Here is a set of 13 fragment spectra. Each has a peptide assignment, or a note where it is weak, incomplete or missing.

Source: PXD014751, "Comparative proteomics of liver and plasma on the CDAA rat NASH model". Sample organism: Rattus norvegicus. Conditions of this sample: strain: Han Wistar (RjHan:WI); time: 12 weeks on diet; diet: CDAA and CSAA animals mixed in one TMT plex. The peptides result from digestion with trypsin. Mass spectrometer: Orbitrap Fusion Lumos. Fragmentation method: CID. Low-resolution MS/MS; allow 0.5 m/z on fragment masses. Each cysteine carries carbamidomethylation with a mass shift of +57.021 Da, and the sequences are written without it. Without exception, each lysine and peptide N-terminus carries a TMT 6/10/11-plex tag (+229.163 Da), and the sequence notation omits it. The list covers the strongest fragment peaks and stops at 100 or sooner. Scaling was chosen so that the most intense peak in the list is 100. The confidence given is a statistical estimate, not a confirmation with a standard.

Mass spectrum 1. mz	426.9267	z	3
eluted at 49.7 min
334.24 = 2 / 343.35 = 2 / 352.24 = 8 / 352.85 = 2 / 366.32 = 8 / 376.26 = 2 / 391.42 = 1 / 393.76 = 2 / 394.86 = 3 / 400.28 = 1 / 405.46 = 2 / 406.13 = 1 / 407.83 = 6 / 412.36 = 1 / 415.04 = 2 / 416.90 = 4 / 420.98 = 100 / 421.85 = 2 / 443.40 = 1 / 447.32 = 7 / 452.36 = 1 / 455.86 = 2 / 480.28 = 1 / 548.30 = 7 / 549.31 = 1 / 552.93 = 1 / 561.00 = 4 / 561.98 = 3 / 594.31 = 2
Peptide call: IHGGHTAK (0.99)
Annotation: {"366.32": "b5^2", "376.26": "y1", "416.90": "b6^2", "420.98": "precursor-18^3", "447.32": "y2", "548.30": "y3", "549.31": "y3 13C"}

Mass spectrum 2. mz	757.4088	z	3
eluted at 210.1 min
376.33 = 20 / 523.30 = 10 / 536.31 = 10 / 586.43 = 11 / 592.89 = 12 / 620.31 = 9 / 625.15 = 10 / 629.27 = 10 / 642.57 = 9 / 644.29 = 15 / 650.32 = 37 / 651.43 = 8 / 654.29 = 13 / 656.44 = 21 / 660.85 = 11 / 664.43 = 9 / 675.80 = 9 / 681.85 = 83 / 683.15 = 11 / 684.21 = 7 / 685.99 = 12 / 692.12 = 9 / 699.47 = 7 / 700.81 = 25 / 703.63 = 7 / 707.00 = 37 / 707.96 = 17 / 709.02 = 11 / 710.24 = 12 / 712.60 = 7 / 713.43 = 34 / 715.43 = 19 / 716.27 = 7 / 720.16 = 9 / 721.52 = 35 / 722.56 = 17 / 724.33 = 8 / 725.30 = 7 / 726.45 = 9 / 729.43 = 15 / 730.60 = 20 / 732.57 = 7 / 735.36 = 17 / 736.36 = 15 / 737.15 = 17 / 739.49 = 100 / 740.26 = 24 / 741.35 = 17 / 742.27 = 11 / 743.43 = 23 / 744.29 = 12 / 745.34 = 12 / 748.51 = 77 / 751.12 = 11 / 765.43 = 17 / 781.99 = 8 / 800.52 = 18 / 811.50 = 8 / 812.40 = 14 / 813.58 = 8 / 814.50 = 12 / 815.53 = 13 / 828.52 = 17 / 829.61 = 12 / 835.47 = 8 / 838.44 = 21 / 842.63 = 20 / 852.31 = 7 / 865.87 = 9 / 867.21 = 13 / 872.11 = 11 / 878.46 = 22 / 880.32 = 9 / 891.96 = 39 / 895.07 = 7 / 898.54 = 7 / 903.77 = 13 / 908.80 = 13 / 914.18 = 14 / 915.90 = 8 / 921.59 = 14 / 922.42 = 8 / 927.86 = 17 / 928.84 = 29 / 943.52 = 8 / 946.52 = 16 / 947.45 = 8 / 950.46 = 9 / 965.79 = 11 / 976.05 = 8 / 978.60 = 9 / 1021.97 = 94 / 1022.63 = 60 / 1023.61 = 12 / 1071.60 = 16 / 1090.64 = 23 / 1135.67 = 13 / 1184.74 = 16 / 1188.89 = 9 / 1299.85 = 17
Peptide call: DYQEIAGQLGHLEAVLQR selected as M+1 (0.99)
Annotation: {"586.43": "y5", "660.85": "y12^2", "712.60": "b11-18^2", "715.43": "y6", "716.27": "y6 13C", "721.52": "b11^2", "765.43": "b4", "811.50": "y7-17", "828.52": "y7", "842.63": "b13^2", "878.46": "b5", "1022.63": "y9", "1023.61": "y9 13C", "1135.67": "y10"}

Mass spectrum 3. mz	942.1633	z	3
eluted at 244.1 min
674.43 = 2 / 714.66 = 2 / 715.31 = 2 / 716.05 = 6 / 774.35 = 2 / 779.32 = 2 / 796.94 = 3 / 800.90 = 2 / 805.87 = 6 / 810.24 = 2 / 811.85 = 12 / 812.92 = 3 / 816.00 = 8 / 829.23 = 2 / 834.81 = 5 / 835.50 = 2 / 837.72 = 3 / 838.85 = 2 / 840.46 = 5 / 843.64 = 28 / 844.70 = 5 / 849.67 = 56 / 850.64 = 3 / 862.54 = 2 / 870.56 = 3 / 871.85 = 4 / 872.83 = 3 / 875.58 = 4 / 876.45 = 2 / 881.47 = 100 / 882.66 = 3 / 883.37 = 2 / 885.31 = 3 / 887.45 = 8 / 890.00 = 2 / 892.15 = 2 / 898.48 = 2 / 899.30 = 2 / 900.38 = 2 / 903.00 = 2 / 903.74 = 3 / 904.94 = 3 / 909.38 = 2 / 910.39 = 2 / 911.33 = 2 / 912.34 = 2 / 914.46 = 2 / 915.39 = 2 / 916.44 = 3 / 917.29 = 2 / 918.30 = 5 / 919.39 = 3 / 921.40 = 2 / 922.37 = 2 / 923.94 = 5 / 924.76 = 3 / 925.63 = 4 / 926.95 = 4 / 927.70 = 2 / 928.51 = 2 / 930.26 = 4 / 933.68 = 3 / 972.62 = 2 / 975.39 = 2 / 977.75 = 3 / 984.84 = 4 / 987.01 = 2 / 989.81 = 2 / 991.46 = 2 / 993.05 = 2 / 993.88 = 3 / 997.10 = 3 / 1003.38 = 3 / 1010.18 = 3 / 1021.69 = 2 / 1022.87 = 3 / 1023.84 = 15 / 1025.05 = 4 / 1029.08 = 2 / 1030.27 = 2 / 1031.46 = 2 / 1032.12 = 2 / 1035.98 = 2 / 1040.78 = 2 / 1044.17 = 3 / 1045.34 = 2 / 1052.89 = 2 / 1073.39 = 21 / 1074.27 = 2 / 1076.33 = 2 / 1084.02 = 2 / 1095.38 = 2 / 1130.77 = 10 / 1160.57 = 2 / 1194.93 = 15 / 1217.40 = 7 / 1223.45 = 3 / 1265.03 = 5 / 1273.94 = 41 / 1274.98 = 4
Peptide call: TDDIPVWDQEFLKVDQGTLF (0.25)
Annotation: {"674.43": "b4", "870.56": "b6", "1023.84": "b13^2", "1073.39": "b14^2", "1130.77": "b15^2", "1194.93": "b16^2", "1273.94": "b18^2"}

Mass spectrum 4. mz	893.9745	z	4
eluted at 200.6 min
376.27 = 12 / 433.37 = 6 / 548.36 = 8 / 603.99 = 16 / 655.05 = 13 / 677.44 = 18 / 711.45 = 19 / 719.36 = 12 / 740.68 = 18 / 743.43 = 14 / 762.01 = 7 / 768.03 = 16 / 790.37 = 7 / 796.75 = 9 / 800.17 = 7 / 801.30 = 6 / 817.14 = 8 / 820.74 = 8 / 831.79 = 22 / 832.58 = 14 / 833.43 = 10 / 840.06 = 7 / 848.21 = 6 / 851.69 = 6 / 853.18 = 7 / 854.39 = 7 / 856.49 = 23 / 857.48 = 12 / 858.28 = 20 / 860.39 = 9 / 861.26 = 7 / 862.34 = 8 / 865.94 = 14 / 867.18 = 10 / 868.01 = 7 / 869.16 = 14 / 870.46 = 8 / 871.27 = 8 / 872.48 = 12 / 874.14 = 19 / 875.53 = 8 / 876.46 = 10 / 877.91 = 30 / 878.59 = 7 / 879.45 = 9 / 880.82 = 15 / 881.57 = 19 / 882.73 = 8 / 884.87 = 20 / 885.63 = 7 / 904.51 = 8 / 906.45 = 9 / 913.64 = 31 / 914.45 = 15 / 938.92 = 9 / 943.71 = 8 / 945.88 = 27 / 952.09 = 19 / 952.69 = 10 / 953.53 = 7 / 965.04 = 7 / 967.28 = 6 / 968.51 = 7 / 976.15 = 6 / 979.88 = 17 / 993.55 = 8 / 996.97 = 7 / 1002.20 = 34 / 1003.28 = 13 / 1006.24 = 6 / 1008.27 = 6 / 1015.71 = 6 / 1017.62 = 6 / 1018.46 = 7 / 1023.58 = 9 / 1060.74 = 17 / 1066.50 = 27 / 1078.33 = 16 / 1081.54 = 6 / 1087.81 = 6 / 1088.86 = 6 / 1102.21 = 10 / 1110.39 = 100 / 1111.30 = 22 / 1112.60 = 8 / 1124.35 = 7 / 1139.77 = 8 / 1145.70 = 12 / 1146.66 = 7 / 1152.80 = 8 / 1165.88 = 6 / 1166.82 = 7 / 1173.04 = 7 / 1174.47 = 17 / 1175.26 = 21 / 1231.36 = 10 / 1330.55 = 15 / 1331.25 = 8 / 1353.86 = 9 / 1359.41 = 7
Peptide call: NPSTNLGPTLEPEEVVEHLM(+15.99)HGILTNQK selected as M+1 (0.99)
Annotation: {"376.27": "y1", "719.36": "y4", "740.68": "y17^3", "743.43": "b5", "856.49": "b6", "857.48": "b6 13C", "904.51": "b15^2", "906.45": "y22^3", "913.64": "b7", "914.45": "b7 13C", "952.09": "b24^3", "993.55": "b8-17", "996.97": "y15^2", "1066.50": "b27^3", "1110.39": "y17^2", "1139.77": "y8", "1174.47": "y18^2", "1231.36": "y19^2", "1330.55": "y21^2", "1353.86": "b11"}

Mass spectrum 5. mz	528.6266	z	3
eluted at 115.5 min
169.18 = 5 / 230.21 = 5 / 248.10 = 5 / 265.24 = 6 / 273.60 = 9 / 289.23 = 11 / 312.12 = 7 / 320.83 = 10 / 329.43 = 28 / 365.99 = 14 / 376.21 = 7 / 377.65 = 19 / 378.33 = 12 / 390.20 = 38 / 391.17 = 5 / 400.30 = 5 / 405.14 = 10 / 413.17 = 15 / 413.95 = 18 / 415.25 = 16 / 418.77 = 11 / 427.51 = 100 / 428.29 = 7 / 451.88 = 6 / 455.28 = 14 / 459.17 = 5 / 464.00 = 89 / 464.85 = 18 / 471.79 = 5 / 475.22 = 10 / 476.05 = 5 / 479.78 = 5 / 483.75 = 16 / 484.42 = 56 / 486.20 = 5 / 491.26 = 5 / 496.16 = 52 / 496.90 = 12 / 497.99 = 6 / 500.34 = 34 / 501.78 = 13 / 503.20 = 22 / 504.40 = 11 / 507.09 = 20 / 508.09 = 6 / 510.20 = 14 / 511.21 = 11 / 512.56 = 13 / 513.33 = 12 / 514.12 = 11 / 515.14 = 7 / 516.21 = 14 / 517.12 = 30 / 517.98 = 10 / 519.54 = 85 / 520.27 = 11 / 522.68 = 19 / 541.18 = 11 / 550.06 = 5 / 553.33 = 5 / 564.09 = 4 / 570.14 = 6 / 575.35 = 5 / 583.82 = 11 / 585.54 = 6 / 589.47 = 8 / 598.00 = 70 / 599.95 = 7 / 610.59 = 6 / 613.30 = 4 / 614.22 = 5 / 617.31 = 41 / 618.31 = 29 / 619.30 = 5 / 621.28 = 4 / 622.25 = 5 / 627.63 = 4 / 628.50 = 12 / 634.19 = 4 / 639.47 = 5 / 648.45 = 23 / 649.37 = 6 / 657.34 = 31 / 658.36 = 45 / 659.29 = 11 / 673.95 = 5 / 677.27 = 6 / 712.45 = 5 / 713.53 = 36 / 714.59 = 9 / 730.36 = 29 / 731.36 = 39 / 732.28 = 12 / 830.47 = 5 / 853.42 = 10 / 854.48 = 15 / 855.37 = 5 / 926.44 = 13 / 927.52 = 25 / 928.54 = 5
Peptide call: GQNQPVLN(+0.98)ITNR (0.40); GQN(+0.98)QPVLNITNR (0.30); GQNQ(+0.98)PVLNITNR (0.15)
Annotation, assuming the first: {"289.23": "y2", "390.20": "y3", "391.17": "y3 13C", "415.25": "b2", "427.51": "b6^2", "464.00": "y8^2", "483.75": "b7^2", "503.20": "y4", "522.68": "precursor-18^3", "598.00": "b9^2", "618.31": "y5", "619.30": "y5 13C", "648.45": "b10^2", "657.34": "b4", "731.36": "y6", "732.28": "y6 13C", "830.47": "y7", "853.42": "b6", "927.52": "y8", "928.54": "y8 13C"}

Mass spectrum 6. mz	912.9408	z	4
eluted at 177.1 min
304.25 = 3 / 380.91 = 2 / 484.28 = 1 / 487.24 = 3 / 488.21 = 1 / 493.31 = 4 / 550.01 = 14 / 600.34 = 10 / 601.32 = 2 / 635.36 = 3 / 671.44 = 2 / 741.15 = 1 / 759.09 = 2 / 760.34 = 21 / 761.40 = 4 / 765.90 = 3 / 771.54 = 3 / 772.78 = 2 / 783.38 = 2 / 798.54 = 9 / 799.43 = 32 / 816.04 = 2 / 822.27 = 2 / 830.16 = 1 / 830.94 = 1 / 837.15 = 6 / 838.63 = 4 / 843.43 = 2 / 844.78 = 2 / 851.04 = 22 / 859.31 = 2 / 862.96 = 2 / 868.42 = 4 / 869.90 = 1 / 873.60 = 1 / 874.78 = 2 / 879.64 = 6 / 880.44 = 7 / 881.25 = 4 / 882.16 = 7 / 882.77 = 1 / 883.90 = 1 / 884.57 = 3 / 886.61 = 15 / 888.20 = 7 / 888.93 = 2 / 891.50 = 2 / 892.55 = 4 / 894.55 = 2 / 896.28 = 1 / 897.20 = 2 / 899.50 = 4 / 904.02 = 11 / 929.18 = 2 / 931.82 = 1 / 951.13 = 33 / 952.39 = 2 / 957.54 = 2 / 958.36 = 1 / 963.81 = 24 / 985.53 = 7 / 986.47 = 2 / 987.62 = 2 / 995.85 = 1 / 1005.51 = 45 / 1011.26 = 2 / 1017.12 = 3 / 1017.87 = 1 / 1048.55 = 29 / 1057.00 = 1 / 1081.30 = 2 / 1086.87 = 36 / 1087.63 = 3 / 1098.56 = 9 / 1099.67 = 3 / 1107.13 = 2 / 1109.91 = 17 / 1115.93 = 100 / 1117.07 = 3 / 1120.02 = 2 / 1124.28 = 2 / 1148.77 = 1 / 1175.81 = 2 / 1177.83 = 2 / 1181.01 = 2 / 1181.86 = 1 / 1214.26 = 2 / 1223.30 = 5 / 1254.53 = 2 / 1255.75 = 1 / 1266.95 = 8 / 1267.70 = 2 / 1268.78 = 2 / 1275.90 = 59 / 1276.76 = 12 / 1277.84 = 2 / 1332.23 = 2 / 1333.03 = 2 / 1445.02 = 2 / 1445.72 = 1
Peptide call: EQICPQIPVDEHDM(+15.99)KVDEVLYEDSPTS selected as M+1 (0.98)
Annotation: {"304.25": "y3", "487.24": "b2", "550.01": "b7^2", "600.34": "b3", "601.32": "b3 13C", "635.36": "y6", "760.34": "b4", "761.40": "b4 13C", "851.04": "y20^3", "951.13": "b20^3", "963.81": "y23^3", "985.53": "b6", "986.47": "b6 13C", "1005.51": "b21^3", "1048.55": "b22^3 or y25-18^3", "1086.87": "b23^3", "1098.56": "b7", "1099.67": "b7 13C", "1109.91": "b24-18^3 or b24-17^3", "1115.93": "b24^3", "1275.90": "y20^2"}

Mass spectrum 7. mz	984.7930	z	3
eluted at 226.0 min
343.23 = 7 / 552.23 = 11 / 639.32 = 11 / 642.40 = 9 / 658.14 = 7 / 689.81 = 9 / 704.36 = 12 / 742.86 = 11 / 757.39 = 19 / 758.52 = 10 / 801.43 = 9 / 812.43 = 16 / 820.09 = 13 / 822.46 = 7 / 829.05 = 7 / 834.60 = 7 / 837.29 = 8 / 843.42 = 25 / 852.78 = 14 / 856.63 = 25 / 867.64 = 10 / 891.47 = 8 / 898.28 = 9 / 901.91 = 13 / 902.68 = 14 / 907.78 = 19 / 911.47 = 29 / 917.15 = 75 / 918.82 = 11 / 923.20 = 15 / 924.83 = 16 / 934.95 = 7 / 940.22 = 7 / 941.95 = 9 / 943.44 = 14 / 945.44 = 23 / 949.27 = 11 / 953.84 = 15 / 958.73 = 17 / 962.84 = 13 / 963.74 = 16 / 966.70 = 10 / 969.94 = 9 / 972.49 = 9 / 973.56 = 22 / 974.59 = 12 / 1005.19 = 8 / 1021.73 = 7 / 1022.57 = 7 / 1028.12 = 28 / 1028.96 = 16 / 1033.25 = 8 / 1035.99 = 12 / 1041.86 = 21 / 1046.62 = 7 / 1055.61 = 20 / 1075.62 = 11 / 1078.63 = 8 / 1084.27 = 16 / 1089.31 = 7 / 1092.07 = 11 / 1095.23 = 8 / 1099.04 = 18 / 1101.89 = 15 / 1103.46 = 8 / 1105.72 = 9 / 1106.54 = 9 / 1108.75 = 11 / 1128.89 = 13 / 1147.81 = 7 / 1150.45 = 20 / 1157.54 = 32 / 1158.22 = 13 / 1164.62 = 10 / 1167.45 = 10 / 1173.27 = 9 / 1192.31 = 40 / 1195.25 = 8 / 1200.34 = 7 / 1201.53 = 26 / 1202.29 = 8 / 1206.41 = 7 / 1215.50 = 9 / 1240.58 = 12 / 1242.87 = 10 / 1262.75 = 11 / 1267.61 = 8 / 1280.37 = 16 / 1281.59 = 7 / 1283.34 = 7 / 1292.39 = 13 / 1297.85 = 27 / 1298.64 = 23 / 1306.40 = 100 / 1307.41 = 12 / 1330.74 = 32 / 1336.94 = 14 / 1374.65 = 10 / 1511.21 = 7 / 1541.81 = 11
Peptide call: LWLDNTENDLNQGDDHGFSPLHW (0.99)
Annotation: {"343.23": "b1", "552.23": "y4", "639.32": "y5", "642.40": "b3", "757.39": "b4", "758.52": "b4 13C", "834.60": "b12-18^2", "917.15": "b22^3", "972.49": "b6", "1046.62": "b16-18^2", "1055.61": "b16^2", "1084.27": "b17^2", "1157.54": "b18^2", "1192.31": "b19-18^2", "1215.50": "b8", "1267.61": "y11", "1306.40": "b21^2", "1330.74": "b9", "1374.65": "b22^2"}

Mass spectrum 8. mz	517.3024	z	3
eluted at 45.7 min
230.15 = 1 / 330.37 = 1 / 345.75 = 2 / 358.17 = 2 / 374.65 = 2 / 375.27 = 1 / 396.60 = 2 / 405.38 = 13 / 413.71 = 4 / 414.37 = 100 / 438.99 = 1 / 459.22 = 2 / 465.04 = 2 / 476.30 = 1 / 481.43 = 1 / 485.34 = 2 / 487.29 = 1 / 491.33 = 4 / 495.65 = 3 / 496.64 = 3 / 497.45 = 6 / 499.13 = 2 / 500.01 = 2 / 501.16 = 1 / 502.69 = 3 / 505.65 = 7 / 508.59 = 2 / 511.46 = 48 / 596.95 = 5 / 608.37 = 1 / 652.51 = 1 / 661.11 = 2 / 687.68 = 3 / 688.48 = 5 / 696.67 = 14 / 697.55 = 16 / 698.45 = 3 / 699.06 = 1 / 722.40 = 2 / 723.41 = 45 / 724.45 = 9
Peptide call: QHLDHTGKR (0.99)
Annotation: {"358.17": "b1", "405.38": "y5-18^2", "414.37": "y5^2", "511.46": "precursor-18^3", "596.95": "y8^2", "688.48": "b8^2", "723.41": "b4", "724.45": "b4 13C"}

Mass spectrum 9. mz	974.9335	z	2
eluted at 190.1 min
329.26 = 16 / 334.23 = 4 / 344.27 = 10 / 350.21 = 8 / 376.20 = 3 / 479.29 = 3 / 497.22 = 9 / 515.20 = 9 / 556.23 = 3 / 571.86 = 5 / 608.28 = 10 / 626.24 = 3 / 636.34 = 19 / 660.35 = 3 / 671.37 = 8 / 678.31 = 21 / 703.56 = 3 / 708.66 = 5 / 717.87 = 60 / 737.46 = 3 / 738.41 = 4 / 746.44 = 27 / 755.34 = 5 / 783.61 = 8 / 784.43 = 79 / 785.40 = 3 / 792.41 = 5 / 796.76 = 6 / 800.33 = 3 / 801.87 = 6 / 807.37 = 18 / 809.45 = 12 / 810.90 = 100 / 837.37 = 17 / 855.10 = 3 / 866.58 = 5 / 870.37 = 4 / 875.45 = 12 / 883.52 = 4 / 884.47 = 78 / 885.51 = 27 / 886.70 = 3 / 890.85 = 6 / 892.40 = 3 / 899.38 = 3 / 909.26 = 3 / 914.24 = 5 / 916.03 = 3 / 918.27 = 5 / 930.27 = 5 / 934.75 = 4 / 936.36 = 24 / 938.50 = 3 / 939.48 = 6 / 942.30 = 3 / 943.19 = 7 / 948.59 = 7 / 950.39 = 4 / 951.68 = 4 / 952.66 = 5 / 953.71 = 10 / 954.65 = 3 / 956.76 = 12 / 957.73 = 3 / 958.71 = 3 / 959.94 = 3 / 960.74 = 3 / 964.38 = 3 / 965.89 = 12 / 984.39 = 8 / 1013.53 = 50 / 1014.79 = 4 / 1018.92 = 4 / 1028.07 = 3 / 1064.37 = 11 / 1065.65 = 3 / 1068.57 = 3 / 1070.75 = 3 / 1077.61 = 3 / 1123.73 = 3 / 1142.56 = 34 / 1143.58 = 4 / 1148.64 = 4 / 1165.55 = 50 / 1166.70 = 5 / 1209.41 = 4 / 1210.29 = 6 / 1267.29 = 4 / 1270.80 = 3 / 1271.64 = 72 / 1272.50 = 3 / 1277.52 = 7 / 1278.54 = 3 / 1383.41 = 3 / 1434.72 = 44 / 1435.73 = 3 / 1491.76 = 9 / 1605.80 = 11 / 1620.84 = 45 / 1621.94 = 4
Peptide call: NPDDITQEEYGEFY (0.99)
Annotation: {"329.26": "y2", "344.27": "b1", "497.22": "y4-18", "515.20": "y4", "660.35": "y5-18", "671.37": "b4", "678.31": "y5", "784.43": "b5", "785.40": "b5 13C", "807.37": "y6", "885.51": "b6", "886.70": "b6 13C", "936.36": "y7", "965.89": "precursor-18^2", "1013.53": "b7", "1064.37": "y8", "1142.56": "b8", "1143.58": "b8 13C", "1165.55": "y9", "1166.70": "y9 13C", "1271.64": "b9", "1272.50": "b9 13C", "1434.72": "b10", "1435.73": "b10 13C", "1491.76": "b11", "1605.80": "y13", "1620.84": "b12", "1621.94": "b12 13C"}

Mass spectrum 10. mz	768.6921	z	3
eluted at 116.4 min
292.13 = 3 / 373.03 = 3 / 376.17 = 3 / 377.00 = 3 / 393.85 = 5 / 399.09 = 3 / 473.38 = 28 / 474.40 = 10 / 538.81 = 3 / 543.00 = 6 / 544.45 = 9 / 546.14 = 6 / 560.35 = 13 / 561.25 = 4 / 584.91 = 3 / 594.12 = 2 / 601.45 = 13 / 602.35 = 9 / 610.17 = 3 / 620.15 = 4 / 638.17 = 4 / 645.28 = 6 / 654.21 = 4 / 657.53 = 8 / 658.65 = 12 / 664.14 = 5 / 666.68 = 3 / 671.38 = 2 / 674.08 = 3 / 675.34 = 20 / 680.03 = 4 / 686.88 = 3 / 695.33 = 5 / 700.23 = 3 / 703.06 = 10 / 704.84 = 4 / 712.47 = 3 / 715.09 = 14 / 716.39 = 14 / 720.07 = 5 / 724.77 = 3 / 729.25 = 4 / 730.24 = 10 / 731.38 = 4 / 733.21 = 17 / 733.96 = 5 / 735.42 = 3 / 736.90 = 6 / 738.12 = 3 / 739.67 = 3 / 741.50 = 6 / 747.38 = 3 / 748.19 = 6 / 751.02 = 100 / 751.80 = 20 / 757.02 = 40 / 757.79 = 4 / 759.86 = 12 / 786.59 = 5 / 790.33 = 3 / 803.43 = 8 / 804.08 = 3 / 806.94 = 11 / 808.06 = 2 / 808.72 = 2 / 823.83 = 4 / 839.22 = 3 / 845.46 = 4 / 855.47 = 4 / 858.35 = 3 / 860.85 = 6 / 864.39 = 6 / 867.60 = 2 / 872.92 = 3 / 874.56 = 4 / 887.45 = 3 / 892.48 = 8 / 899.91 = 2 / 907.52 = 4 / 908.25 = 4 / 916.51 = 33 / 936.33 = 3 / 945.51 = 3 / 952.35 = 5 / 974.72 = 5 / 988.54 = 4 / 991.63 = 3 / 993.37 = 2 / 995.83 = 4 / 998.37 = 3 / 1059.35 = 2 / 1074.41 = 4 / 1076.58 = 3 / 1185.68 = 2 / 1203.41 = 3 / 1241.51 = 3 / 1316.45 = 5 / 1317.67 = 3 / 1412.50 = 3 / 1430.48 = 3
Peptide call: SAS(+79.97)SDTSEELNAQDSPK (0.35); SASS(+79.97)DTSEELNAQDSPK (0.35); S(+79.97)ASSDTSEELNAQDSPK (0.20)
Annotation, assuming the first: {"376.17": "y1", "473.38": "y2", "474.40": "y2 13C", "560.35": "y3", "561.25": "y3 13C", "658.65": "b10^2", "675.34": "y4", "751.02": "b12^2", "803.43": "y5", "858.35": "b6", "874.56": "y6", "916.51": "b15^2", "988.54": "y7", "1074.41": "b8", "1203.41": "b9", "1316.45": "b10", "1430.48": "b11"}

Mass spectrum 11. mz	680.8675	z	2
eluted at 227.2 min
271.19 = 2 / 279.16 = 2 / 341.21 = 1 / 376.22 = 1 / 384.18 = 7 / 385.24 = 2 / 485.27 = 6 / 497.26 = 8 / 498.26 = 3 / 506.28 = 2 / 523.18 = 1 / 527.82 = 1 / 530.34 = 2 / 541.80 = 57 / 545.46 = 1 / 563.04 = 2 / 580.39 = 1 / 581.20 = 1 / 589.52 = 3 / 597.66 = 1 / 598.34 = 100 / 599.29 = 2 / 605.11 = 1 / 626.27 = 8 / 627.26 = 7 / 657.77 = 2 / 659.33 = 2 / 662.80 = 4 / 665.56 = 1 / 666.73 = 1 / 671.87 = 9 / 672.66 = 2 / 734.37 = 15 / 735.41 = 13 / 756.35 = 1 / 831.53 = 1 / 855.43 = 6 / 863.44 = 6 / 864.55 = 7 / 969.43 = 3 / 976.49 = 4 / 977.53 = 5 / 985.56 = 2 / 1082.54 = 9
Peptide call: NADPEVNLLF (0.90)
Annotation: {"279.16": "y2", "506.28": "y4", "627.26": "b4", "671.87": "precursor-18^2", "734.37": "y6", "756.35": "b5", "855.43": "b6", "969.43": "b7", "1082.54": "b8"}

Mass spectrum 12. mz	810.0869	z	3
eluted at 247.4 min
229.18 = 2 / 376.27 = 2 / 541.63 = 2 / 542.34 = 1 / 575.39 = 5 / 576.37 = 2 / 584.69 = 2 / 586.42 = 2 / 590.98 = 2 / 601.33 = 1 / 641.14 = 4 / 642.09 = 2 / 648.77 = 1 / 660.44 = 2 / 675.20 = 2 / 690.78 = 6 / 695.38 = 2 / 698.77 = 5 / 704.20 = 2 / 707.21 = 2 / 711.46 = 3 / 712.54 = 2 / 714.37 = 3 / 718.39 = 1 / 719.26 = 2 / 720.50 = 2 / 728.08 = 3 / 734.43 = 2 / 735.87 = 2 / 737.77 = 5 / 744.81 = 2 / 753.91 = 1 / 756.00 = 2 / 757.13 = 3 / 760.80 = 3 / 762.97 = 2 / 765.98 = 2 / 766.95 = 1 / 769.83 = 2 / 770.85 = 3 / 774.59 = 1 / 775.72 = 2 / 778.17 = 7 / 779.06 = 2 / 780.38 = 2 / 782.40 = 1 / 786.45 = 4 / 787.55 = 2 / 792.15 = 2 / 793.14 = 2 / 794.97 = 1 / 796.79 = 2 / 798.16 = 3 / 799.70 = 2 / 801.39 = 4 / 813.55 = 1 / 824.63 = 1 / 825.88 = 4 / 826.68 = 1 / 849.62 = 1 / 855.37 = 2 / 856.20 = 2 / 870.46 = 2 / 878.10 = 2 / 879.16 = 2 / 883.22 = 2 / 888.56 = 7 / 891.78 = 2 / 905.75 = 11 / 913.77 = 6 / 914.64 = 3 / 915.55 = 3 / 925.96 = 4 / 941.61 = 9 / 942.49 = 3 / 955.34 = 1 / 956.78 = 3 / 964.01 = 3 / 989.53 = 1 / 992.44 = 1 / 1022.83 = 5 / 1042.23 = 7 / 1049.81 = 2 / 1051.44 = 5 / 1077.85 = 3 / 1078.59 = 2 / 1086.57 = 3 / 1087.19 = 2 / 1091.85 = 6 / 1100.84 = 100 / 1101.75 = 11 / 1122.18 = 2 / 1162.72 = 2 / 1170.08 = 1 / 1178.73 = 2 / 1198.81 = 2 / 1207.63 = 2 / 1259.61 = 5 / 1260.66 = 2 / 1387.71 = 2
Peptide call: WQGLVQPAACVTTWDTGVPL (0.90)
Annotation: {"229.18": "y2", "714.37": "b4", "888.56": "y8", "905.75": "b14-18^2 or y17-18^2", "941.61": "b6", "942.49": "b6 13C", "1100.84": "b18^2", "1162.72": "b9-18"}

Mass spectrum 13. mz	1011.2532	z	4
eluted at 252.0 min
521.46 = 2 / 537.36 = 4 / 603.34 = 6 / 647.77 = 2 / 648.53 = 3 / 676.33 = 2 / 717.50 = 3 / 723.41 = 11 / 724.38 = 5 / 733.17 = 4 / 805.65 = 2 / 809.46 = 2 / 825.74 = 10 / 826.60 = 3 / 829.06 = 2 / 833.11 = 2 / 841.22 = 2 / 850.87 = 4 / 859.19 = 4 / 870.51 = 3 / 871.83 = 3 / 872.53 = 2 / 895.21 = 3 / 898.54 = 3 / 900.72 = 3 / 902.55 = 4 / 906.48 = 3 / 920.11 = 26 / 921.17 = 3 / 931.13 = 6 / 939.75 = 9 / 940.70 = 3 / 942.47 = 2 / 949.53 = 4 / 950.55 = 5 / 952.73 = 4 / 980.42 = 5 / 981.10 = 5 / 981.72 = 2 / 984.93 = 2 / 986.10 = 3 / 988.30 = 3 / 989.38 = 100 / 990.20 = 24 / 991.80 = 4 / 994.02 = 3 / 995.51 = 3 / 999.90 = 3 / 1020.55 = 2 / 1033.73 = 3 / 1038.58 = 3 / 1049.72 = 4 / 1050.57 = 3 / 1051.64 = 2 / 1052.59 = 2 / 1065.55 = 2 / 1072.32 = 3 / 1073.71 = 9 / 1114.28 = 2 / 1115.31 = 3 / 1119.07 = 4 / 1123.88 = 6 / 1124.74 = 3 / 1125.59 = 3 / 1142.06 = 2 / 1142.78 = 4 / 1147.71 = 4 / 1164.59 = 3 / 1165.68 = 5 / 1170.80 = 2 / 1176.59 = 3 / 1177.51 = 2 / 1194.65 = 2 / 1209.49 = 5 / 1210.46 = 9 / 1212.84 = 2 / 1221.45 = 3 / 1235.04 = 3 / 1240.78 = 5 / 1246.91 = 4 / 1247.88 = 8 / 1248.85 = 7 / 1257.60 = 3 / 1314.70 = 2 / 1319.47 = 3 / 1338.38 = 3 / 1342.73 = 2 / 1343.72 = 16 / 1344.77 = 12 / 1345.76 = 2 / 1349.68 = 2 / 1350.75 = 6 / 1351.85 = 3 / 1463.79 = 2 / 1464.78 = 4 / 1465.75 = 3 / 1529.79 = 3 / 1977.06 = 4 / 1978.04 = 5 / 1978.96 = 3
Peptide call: LFATEATSDWLNANNVPATPVAWPSQEGQNPSLSSI (0.90)
Annotation: {"603.34": "y6", "717.50": "y7", "825.74": "b13^2", "902.55": "y9", "939.75": "b15^2", "989.38": "b16^2", "1165.68": "b9", "1343.72": "y13", "1344.77": "y13 13C", "1464.78": "b11", "1465.75": "b11 13C", "1529.79": "y14", "1977.06": "b16", "1978.04": "b16 13C"}